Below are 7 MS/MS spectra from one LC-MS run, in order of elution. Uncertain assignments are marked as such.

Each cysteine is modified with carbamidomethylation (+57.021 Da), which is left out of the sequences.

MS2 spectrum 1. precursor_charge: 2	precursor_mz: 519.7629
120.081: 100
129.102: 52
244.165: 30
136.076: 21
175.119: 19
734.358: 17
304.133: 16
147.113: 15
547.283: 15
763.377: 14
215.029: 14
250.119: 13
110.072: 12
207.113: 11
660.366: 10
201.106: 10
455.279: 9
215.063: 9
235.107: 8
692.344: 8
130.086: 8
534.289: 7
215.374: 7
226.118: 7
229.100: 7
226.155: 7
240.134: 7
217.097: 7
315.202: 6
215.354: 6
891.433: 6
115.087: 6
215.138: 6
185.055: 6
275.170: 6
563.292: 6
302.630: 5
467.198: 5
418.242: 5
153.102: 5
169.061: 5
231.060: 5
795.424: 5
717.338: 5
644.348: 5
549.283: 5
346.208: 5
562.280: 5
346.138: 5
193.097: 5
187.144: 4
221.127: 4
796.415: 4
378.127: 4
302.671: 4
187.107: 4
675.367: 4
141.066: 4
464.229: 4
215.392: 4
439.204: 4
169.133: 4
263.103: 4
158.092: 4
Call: FSELTS[Formyl]AGAK [weak]; or FSELT[Formyl]SAGAK [very weak]
Same sequence; the site is what is uncertain.
Fragment ions for the first candidate:
120.081: 100 "Imm-F"
129.102: 52 "y1-H2O"
244.165: 30 "?"
136.076: 21 "?"
175.119: 19 "?"
734.358: 17 "?"
304.133: 16 "?"
147.113: 15 "y1"
547.283: 15 "?"
763.377: 14 "?"
215.029: 14 "?"
250.119: 13 "?"
110.072: 12 "?"
207.113: 11 "a2"
660.366: 10 "?"
201.106: 10 "?"
455.279: 9 "?"
215.063: 9 "?"
235.107: 8 "b2"
692.344: 8 "?"
130.086: 8 "y1-NH3"
534.289: 7 "?"
215.374: 7 "?"
226.118: 7 "?"
229.100: 7 "?"
226.155: 7 "?"
240.134: 7 "?"
217.097: 7 "b2-H2O"
315.202: 6 "?"
215.354: 6 "?"
891.433: 6 "y9"
115.087: 6 "?"
215.138: 6 "?"
185.055: 6 "?"
275.170: 6 "y3"
563.292: 6 "?"
302.630: 5 "?"
467.198: 5 "?"
418.242: 5 "?"
153.102: 5 "?"
169.061: 5 "?"
231.060: 5 "?"
795.424: 5 "?"
717.338: 5 "?"
644.348: 5 "?"
549.283: 5 "?"
346.208: 5 "y4"
562.280: 5 "y6"
346.138: 5 "b3-H2O"
193.097: 5 "?"
187.144: 4 "?"
221.127: 4 "?"
796.415: 4 "?"
378.127: 4 "?"
302.671: 4 "?"
187.107: 4 "?"
675.367: 4 "y7"
141.066: 4 "?"
464.229: 4 "?"
215.392: 4 "?"
439.204: 4 "?"
169.133: 4 "?"
263.103: 4 "?"
158.092: 4 "?"

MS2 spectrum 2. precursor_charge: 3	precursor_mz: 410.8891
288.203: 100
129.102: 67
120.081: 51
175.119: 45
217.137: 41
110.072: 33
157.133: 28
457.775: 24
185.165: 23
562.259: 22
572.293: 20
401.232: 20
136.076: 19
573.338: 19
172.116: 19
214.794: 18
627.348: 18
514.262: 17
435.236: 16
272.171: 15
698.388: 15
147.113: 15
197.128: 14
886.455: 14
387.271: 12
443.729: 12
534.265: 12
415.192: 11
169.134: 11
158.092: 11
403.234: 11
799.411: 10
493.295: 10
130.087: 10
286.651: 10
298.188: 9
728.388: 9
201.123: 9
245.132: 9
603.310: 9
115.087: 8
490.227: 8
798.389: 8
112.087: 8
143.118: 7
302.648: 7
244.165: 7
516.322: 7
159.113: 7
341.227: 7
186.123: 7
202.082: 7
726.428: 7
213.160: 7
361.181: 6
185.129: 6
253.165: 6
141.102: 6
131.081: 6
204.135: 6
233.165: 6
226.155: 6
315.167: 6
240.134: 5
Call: MLVSAGVHYPR selected as M+1 [very strong]
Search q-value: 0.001
Order not fixed by the main ion series: M1-L2, S4-A5, G6-V7
Fragment ions:
288.203: 100 "?"
129.102: 67 "?"
120.081: 51 "?"
175.119: 45 "y1"
217.137: 41 "a2"
110.072: 33 "Imm-H"
157.133: 28 "?"
457.775: 24 "?"
185.165: 23 "?"
562.259: 22 "?"
572.293: 20 "y4"
401.232: 20 "?"
136.076: 19 "Imm-Y"
573.338: 19 "?"
172.116: 19 "?"
214.794: 18 "?"
627.348: 18 "?"
514.262: 17 "?"
435.236: 16 "y3"
272.171: 15 "y2"
698.388: 15 "?"
147.113: 15 "?"
197.128: 14 "?"
886.455: 14 "y8"
387.271: 12 "?"
443.729: 12 "y8++"
534.265: 12 "?"
415.192: 11 "?"
169.134: 11 "?"
158.092: 11 "y1-NH3"
403.234: 11 "?"
799.411: 10 "?"
493.295: 10 "?"
130.087: 10 "?"
286.651: 10 "y4++"
298.188: 9 "?"
728.388: 9 "y6"
201.123: 9 "?"
245.132: 9 "b2"
603.310: 9 "?"
115.087: 8 "?"
490.227: 8 "?"
798.389: 8 "?"
112.087: 8 "Imm-R-NH3"
143.118: 7 "?"
302.648: 7 "?"
244.165: 7 "?"
516.322: 7 "?"
159.113: 7 "?"
341.227: 7 "?"
186.123: 7 "?"
202.082: 7 "?"
726.428: 7 "?"
213.160: 7 "?"
361.181: 6 "?"
185.129: 6 "?"
253.165: 6 "?"
141.102: 6 "?"
131.081: 6 "?"
204.135: 6 "?"
233.165: 6 "?"
226.155: 6 "?"
315.167: 6 "internal VSAG"
240.134: 5 "?"

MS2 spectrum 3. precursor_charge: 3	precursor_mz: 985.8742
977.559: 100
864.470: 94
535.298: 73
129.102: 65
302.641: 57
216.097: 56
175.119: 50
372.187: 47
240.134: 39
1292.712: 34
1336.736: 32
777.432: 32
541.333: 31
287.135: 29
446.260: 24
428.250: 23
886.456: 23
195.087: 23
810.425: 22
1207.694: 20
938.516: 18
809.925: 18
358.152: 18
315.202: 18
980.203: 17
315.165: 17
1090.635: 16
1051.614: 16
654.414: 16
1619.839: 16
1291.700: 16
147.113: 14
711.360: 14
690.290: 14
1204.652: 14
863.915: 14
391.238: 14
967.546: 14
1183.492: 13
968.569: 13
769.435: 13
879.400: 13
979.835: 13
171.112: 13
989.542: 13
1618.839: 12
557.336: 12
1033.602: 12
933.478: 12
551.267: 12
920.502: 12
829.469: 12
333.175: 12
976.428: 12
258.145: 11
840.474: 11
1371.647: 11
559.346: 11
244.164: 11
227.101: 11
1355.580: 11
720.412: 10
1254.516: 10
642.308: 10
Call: EKNPEIKVIGVEPTESNILSGGKPGPHK selected as M+1 [strong]
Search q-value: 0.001
Order not fixed by the main ion series: E1-K2, P4-I6, K7-V8, G10-V11, P13-E15, S16-N17, G22-K23, P24-H27
Fragment ions:
977.559: 100 "y10"
864.470: 94 "y9"
535.298: 73 "y5"
129.102: 65 "y1-H2O"
302.641: 57 "?"
216.097: 56 "?"
175.119: 50 "?"
372.187: 47 "b3"
240.134: 39 "b2-H2O"
1292.712: 34 "y13 M+1"
1336.736: 32 "b12"
777.432: 32 "y8"
541.333: 31 "?"
287.135: 29 "?"
446.260: 24 "?"
428.250: 23 "internal SNIL"
886.456: 23 "?"
195.087: 23 "?"
810.425: 22 "y16++ M+1"
1207.694: 20 "b11"
938.516: 18 "b8"
809.925: 18 "y16++"
358.152: 18 "?"
315.202: 18 "?"
980.203: 17 "?"
315.165: 17 "internal SNI"
1090.635: 16 "y11"
1051.614: 16 "b9"
654.414: 16 "?"
1619.839: 16 "y16 M+1"
1291.700: 16 "y13"
147.113: 14 "y1"
711.360: 14 "b6"
690.290: 14 "?"
1204.652: 14 "?"
863.915: 14 "?"
391.238: 14 "?"
967.546: 14 "?"
1183.492: 13 "?"
968.569: 13 "?"
769.435: 13 "?"
879.400: 13 "?"
979.835: 13 "?"
171.112: 13 "internal IG"
989.542: 13 "b18++"
1618.839: 12 "y16"
557.336: 12 "?"
1033.602: 12 "b9-H2O"
933.478: 12 "?"
551.267: 12 "?"
920.502: 12 "b8-H2O"
829.469: 12 "?"
333.175: 12 "?"
976.428: 12 "?"
258.145: 11 "b2"
840.474: 11 "?"
1371.647: 11 "?"
559.346: 11 "?"
244.164: 11 "?"
227.101: 11 "internal PE"
1355.580: 11 "?"
720.412: 10 "y7"
1254.516: 10 "?"
642.308: 10 "internal PTESNI"

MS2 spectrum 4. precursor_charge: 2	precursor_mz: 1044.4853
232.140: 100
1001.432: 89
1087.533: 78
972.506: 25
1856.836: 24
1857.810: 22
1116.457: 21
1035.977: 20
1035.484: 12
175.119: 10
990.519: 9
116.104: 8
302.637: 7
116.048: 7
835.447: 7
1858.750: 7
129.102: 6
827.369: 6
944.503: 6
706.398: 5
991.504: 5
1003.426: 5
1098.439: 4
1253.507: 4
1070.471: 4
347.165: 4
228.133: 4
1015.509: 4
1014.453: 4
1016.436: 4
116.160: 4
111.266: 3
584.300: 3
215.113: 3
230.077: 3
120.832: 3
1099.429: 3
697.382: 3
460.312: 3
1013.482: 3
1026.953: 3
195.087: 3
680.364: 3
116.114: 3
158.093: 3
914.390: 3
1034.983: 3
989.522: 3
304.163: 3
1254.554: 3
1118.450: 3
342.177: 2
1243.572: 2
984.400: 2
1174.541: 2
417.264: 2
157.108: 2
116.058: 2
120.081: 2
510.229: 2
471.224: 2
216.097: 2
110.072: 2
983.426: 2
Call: VGFVFREHN[Deamidated]SSPGYYDGR [very strong]
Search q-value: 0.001
Order not fixed by the main ion series: V1-F3, V4-R6, P12-Y14
Fragment ions:
232.140: 100 "y2"
1001.432: 89 "y9"
1087.533: 78 "b9"
972.506: 25 "b8"
1856.836: 24 "b16"
1857.810: 22 "?"
1116.457: 21 "y10"
1035.977: 20 "prec-NH3++"
1035.484: 12 "prec-H2O++"
175.119: 10 "y1"
990.519: 9 "?"
116.104: 8 "?"
302.637: 7 "?"
116.048: 7 "?"
835.447: 7 "b7"
1858.750: 7 "?"
129.102: 6 "a2"
827.369: 6 "y7"
944.503: 6 "a8"
706.398: 5 "b6"
991.504: 5 "?"
1003.426: 5 "?"
1098.439: 4 "y10-H2O"
1253.507: 4 "y11"
1070.471: 4 "?"
347.165: 4 "y3"
228.133: 4 "?"
1015.509: 4 "?"
1014.453: 4 "?"
1016.436: 4 "?"
116.160: 4 "?"
111.266: 3 "?"
584.300: 3 "?"
215.113: 3 "y2-NH3"
230.077: 3 "?"
120.832: 3 "?"
1099.429: 3 "y10-NH3"
697.382: 3 "?"
460.312: 3 "?"
1013.482: 3 "?"
1026.953: 3 "?"
195.087: 3 "?"
680.364: 3 "?"
116.114: 3 "?"
158.093: 3 "y1-NH3"
914.390: 3 "y8"
1034.983: 3 "?"
989.522: 3 "?"
304.163: 3 "b3"
1254.554: 3 "?"
1118.450: 3 "?"
342.177: 2 "?"
1243.572: 2 "b11-H2O"
984.400: 2 "y9-NH3"
1174.541: 2 "?"
417.264: 2 "?"
157.108: 2 "y1-H2O"
116.058: 2 "?"
120.081: 2 "Imm-F"
510.229: 2 "y4"
471.224: 2 "?"
216.097: 2 "?"
110.072: 2 "Imm-H"
983.426: 2 "y9-H2O"

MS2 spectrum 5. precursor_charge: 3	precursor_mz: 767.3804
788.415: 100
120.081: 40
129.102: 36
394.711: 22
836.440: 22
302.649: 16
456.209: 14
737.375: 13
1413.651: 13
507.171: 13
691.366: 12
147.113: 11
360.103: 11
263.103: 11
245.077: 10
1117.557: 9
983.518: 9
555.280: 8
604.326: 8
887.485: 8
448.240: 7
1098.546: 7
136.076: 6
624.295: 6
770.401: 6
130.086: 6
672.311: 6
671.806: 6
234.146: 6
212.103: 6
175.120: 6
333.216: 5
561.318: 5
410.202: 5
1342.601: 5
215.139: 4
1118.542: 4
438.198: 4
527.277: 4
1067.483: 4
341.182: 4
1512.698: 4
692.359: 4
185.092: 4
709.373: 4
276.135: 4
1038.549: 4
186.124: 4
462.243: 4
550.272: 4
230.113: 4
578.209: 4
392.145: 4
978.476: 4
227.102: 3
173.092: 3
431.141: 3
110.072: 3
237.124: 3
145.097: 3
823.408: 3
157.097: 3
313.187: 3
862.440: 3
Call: AGFPHNIVFDEDAVPSGVDVSK [very strong]
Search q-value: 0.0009
Order not fixed by the main ion series: A1-F3, P4-N6, E11-D12, G17-V18
Fragment ions:
788.415: 100 "y8"
120.081: 40 "Imm-F"
129.102: 36 "y1-H2O"
394.711: 22 "y8++"
836.440: 22 "b8"
302.649: 16 "?"
456.209: 14 "internal PSGVD"
737.375: 13 "b7"
1413.651: 13 "b13"
507.171: 13 "internal FDED"
691.366: 12 "y7"
147.113: 11 "y1"
360.103: 11 "internal DED"
263.103: 11 "internal FD"
245.077: 10 "internal DE"
1117.557: 9 "?"
983.518: 9 "b9"
555.280: 8 "internal PSGVDV"
604.326: 8 "y6"
887.485: 8 "y9"
448.240: 7 "y4"
1098.546: 7 "b10"
136.076: 6 "?"
624.295: 6 "b6"
770.401: 6 "y8-H2O"
130.086: 6 "y1-NH3"
672.311: 6 "b12++ M+1"
671.806: 6 "b12++"
234.146: 6 "y2"
212.103: 6 "?"
175.120: 6 "?"
333.216: 5 "y3"
561.318: 5 "internal PHNIV"
410.202: 5 "?"
1342.601: 5 "b12"
215.139: 4 "?"
1118.542: 4 "?"
438.198: 4 "?"
527.277: 4 "?"
1067.483: 4 "?"
341.182: 4 "internal VPSG"
1512.698: 4 "b14"
692.359: 4 "?"
185.092: 4 "internal PS"
709.373: 4 "?"
276.135: 4 "b3"
1038.549: 4 "?"
186.124: 4 "?"
462.243: 4 "internal PHNI"
550.272: 4 "?"
230.113: 4 "?"
578.209: 4 "?"
392.145: 4 "internal FDE"
978.476: 4 "?"
227.102: 3 "?"
173.092: 3 "?"
431.141: 3 "internal DEDA"
110.072: 3 "Imm-H"
237.124: 3 "?"
145.097: 3 "?"
823.408: 3 "?"
157.097: 3 "internal GV"
313.187: 3 "?"
862.440: 3 "?"

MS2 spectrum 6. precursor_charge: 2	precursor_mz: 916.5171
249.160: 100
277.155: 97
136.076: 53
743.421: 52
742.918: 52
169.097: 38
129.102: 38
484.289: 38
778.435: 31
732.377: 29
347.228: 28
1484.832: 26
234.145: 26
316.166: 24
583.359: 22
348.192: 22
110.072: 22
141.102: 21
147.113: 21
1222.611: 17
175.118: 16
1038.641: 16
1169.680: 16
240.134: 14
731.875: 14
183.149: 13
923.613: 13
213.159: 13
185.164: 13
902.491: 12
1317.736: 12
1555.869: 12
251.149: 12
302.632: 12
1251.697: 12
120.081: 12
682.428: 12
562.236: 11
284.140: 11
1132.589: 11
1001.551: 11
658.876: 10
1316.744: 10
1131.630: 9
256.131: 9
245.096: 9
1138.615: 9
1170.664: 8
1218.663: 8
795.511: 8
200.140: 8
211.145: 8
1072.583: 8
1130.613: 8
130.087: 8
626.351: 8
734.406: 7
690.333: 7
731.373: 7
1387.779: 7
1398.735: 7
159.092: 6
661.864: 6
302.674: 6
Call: YIAPAFMDKLVVHLSK [very strong]
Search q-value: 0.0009
Order not fixed by the main ion series: Y1-I2
Fragment ions:
249.160: 100 "a2"
277.155: 97 "b2"
136.076: 53 "Imm-Y"
743.421: 52 "y13++ M+1"
742.918: 52 "y13++"
169.097: 38 "internal AP"
129.102: 38 "y1-H2O"
484.289: 38 "y4"
778.435: 31 "y14++"
732.377: 29 "?"
347.228: 28 "y3"
1484.832: 26 "y13"
234.145: 26 "y2"
316.166: 24 "internal PAF"
583.359: 22 "y5"
348.192: 22 "b3"
110.072: 22 "Imm-H"
141.102: 21 "internal AP-CO"
147.113: 21 "y1"
1222.611: 17 "?"
175.118: 16 "?"
1038.641: 16 "y9"
1169.680: 16 "y10"
240.134: 14 "internal APA"
731.875: 14 "?"
183.149: 13 "?"
923.613: 13 "y8"
213.159: 13 "internal LV"
185.164: 13 "internal LV-CO"
902.491: 12 "?"
1317.736: 12 "y11 M+1"
1555.869: 12 "y14"
251.149: 12 "internal HL"
302.632: 12 "?"
1251.697: 12 "?"
120.081: 12 "Imm-F"
682.428: 12 "y6"
562.236: 11 "internal PAFMD"
284.140: 11 "?"
1132.589: 11 "b10-H2O"
1001.551: 11 "?"
658.876: 10 "y11++"
1316.744: 10 "y11"
1131.630: 9 "?"
256.131: 9 "?"
245.096: 9 "?"
1138.615: 9 "?"
1170.664: 8 "?"
1218.663: 8 "?"
795.511: 8 "y7"
200.140: 8 "?"
211.145: 8 "?"
1072.583: 8 "?"
1130.613: 8 "?"
130.087: 8 "y1-NH3"
626.351: 8 "?"
734.406: 7 "b13-H2O++"
690.333: 7 "internal PAFMDK"
731.373: 7 "?"
1387.779: 7 "y12"
1398.735: 7 "?"
159.092: 6 "?"
661.864: 6 "?"
302.674: 6 "?"

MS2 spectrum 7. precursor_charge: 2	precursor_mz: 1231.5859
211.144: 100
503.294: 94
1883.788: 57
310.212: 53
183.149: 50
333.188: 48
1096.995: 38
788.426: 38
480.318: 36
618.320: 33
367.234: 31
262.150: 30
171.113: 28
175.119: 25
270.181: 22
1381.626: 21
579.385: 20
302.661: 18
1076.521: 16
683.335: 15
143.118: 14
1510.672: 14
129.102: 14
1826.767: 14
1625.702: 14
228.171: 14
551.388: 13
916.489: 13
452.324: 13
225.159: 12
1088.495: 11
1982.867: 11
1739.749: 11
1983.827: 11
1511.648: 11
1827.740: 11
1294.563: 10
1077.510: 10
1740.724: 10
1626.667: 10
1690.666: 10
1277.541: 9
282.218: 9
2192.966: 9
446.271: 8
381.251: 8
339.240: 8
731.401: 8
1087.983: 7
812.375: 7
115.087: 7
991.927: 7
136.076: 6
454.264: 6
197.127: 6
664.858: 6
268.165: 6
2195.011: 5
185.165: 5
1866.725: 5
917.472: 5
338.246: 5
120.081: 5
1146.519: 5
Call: GLVPLVGSNDESW[Dioxidation]CQGLDGLASR [strong]
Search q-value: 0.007
Order not fixed by the main ion series: G1-L2, S12-W13
Fragment ions:
211.144: 100 "internal PL"
503.294: 94 "y5"
1883.788: 57 "y17"
310.212: 53 "internal LVP"
183.149: 50 "internal PL-CO"
333.188: 48 "y3"
1096.995: 38 "y20++"
788.426: 38 "y8"
480.318: 36 "b5"
618.320: 33 "y6"
367.234: 31 "b4"
262.150: 30 "y2"
171.113: 28 "b2"
175.119: 25 "y1"
270.181: 22 "b3"
1381.626: 21 "y12"
579.385: 20 "b6"
302.661: 18 "?"
1076.521: 16 "y10"
683.335: 15 "?"
143.118: 14 "a2"
1510.672: 14 "y13"
129.102: 14 "?"
1826.767: 14 "y16"
1625.702: 14 "y14"
228.171: 14 "?"
551.388: 13 "a6"
916.489: 13 "y9"
452.324: 13 "a5"
225.159: 12 "?"
1088.495: 11 "y20-NH3++"
1982.867: 11 "y18"
1739.749: 11 "y15"
1983.827: 11 "?"
1511.648: 11 "?"
1827.740: 11 "?"
1294.563: 10 "?"
1077.510: 10 "?"
1740.724: 10 "?"
1626.667: 10 "?"
1690.666: 10 "?"
1277.541: 9 "y11-NH3"
282.218: 9 "?"
2192.966: 9 "y20"
446.271: 8 "y4"
381.251: 8 "?"
339.240: 8 "a4"
731.401: 8 "y7"
1087.983: 7 "y20-H2O++"
812.375: 7 "?"
115.087: 7 "?"
991.927: 7 "y18++"
136.076: 6 "?"
454.264: 6 "internal PLVGS"
197.127: 6 "internal VP"
664.858: 6 "?"
268.165: 6 "?"
2195.011: 5 "?"
185.165: 5 "?"
1866.725: 5 "?"
917.472: 5 "?"
338.246: 5 "?"
120.081: 5 "?"
1146.519: 5 "y21++"

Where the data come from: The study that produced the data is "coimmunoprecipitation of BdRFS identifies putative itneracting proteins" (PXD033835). This one is from Brachypodium distachyon. The study looks for proteins that interact with the Brachypodium distachyon Regulator of Stress and Flowering protein (BdRFS) in healthy leaf tissue. An N-terminally His-SUMO-tagged BdRFS, truncated by its first 45 residues to make it soluble, was used as bait for co-immunoprecipitation, and the eluted proteins were identified by LC-MS/MS. Sample details: material: leaf; health: healthy; extract: co-immunoprecipitation eluate, in-gel trypsin digest. Proteins were subjected to digestion with trypsin. Instrument: Q Exactive HF; fragmentation: HCD.